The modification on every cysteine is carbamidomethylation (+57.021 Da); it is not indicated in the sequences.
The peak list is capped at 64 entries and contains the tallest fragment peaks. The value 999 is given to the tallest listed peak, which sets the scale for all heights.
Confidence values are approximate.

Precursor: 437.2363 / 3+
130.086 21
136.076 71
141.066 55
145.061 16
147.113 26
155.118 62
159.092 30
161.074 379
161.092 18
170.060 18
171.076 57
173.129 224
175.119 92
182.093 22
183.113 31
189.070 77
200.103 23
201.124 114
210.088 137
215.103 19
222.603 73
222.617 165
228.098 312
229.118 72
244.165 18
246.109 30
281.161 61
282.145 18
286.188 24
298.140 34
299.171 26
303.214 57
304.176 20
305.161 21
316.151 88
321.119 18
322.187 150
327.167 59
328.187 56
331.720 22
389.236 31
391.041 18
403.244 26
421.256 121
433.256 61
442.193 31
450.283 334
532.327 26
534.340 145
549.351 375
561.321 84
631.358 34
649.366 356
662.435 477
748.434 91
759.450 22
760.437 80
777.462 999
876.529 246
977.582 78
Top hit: GMGSTVDLVFRK 99%
Monoisotopic mass: 1308.6860 Da; Precursor error: +0.8 ppm; Bonds covered: 9 of 11; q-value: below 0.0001; Species: Cajanus cajan; Neutral mass: 1308.687 Da; Order not fixed by the main ion series: G1-M2, G3-S4
What each peak is:
130.086 21 "y1-NH3"
136.076 71 "?"
141.066 55 "?"
145.061 16 "GS internal"
147.113 26 "y1"
155.118 62 "?"
159.092 30 "?"
161.074 379 "a2"
161.092 18 "?"
170.060 18 "?"
171.076 57 "?"
173.129 224 "TV-CO internal"
175.119 92 "?"
182.093 22 "?"
183.113 31 "TV-H2O internal"
189.070 77 "b2"
200.103 23 "?"
201.124 114 "TV internal"
210.088 137 "?"
215.103 19 "VD internal"
222.603 73 "?"
222.617 165 "?"
228.098 312 "GST-H2O internal"
229.118 72 "DL internal"
244.165 18 "?"
246.109 30 "GST internal"
281.161 61 "?"
282.145 18 "?"
286.188 24 "y2-NH3"
298.140 34 "TVD-H2O internal"
299.171 26 "?"
303.214 57 "y2"
304.176 20 "FR internal"
305.161 21 "?"
316.151 88 "TVD internal"
321.119 18 "?"
322.187 150 "?"
327.167 59 "?"
328.187 56 "VDL internal"
331.720 22 "y5++"
389.236 31 "y6++"
391.041 18 "?"
403.244 26 "VFR internal"
421.256 121 "?"
433.256 61 "y3-NH3"
442.193 31 "?"
450.283 334 "y3"
532.327 26 "y4-NH3"
534.340 145 "?"
549.351 375 "y4"
561.321 84 "y10++"
631.358 34 "?"
649.366 356 "?"
662.435 477 "y5"
748.434 91 "?"
759.450 22 "y6-H2O"
760.437 80 "y6-NH3"
777.462 999 "y6"
876.529 246 "y7"
977.582 78 "y8"

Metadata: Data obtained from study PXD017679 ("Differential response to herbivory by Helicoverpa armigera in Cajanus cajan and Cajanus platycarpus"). The sample originates from Cajanus cajan. Experimental condition: material: leaf. The proteins underwent trypsin digestion. What were the spectra measured on? Q Exactive HF.